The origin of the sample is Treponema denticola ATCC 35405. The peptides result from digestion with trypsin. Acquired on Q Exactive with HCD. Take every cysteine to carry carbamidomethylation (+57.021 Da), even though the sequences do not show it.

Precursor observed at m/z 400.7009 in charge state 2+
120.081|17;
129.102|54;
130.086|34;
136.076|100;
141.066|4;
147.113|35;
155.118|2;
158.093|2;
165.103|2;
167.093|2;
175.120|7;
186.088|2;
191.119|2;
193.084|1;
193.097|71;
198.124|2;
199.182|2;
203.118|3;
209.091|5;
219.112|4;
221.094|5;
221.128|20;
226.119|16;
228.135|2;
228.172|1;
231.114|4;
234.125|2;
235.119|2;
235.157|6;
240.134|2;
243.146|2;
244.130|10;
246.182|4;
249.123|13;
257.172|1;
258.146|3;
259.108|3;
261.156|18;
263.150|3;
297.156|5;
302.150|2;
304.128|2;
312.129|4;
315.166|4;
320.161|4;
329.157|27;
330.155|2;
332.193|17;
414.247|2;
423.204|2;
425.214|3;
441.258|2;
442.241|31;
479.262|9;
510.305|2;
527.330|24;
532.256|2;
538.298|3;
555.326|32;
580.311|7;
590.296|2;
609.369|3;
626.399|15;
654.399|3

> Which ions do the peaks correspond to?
{"147.11": "y1+", "261.16": "y2+", "332.19": "y3+", "479.26": "y4+", "240.13": "y4++", "580.31": "y5+", "221.09": "b2+", "129.10": "y1-H2O+", "130.09": "y1-NH3+", "243.15": "y2-H2O+", "244.13": "y2-NH3+", "315.17": "y3-NH3+", "304.13": "b3-H2O+", "193.10": "a2+", "158.09": "AN-CO internal", "186.09": "AN internal", "191.12": "FA-CO internal", "219.11": "FA internal", "221.13": "TF-CO internal", "231.11": "TF-H2O internal", "249.12": "TF internal", "302.15": "TFA-H2O internal", "320.16": "TFA internal", "120.08": "F immonium", "136.08": "Y immonium"}

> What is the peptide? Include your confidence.
GYTFANK
Reliability: very high

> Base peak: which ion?
m/z 136.076 = Y immonium; the immonium ion of tyrosine.

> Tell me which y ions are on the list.
y1, y2, y3, y4 and y5.

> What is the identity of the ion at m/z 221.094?
m/z 221.094 is assigned as b2+, that is, the first 2 residues (GY), charge 1+.